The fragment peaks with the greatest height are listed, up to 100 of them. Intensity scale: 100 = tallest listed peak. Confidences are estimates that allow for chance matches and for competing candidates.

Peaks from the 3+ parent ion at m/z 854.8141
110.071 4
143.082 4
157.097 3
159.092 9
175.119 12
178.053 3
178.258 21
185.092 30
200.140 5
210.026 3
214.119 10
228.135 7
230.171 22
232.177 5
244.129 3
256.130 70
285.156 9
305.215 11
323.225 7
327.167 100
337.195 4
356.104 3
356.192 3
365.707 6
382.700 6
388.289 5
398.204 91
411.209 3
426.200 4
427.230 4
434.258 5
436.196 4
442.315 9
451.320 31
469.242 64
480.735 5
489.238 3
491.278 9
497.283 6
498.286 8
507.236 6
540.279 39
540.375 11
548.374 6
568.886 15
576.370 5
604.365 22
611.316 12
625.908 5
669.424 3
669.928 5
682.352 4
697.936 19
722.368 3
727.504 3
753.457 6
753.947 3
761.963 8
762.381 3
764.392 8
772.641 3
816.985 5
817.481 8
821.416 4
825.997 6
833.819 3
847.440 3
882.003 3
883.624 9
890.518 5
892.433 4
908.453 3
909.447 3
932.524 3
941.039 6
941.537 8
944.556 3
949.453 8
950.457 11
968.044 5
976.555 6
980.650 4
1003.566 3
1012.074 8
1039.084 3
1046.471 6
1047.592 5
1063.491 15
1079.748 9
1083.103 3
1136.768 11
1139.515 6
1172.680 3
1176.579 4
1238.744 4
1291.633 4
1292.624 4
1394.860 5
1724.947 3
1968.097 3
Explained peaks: {"y1": 451.32, "y2": 883.62, "y2(2+)": 442.32, "y4": 1079.75, "y4(2+)": 540.38, "y5": 1136.77, "y5(2+)": 568.89, "y6(2+)": 625.91, "y7(2+)": 669.42, "y8": 1394.86, "y8(2+)": 697.94, "y9(2+)": 761.96, "y10(2+)": 826.00, "y11(2+)": 890.52, "y12(2+)": 941.04, "y13(2+)": 976.56, "y14(2+)": 1012.07, "y15(2+)": 1047.59, "y16(2+)": 1083.10, "b2": 185.09, "b3": 256.13, "b4": 327.17, "b5": 398.20, "b6": 469.24, "b7": 540.28, "b8": 611.32, "b9": 682.35, "y9-NH3(2+)": 753.46, "y10-H2O(2+)": 816.99, "y10-NH3(2+)": 817.48, "y11-NH3(2+)": 882.00, "y12-NH3(2+)": 932.52, "y13-NH3(2+)": 968.04, "y14-NH3(2+)": 1003.57, "y15-NH3(2+)": 1039.08, "a2": 157.10, "a3": 228.14, "int AA": 143.08, "int AAA": 214.12, "int AAT": 244.13, "int AAAA": 285.16, "whole tag": 305.22, "y7(2+) M+1": 669.93, "y12(2+) M+1": 941.54}
Ranked matches:
  [+42.0106]-AAAAAAAAATEQQGSNGPVK[+304.2071]K[+304.2071] | very high, 99%
Calculated mass: 2561.4059 Da; Precursor mass error: +5.7 ppm; Backbone bonds with an ion: 18 of 20; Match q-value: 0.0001; Protein match: Beta-sarcoglycan (Sgcb, P82349); Position in protein: 2-22; Protein's organism: Mus musculus; Stretches of unproven order: A1-A2, P18-V19
Likely interfering peptide: [+304.2071]-EGIC[+57.0215]GSC[+57.0215]AMNINGGNTLAC[+57.0215]TR, charge 3, m/z 854.06; its peaks: y1 175.12, y3 436.20, b2 491.28, y4 507.24, b3 604.37, b4 764.39, b5 821.42, y8 892.43, b6 908.45, y9 949.45, y10 1063.49, b8 1139.52, y11 1176.58

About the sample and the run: The sample was taken from Mus musculus. Experimental condition: material: heart. Protein cleavage by trypsin. MS2 spectra: HCD, acquired on Orbitrap Fusion Lumos.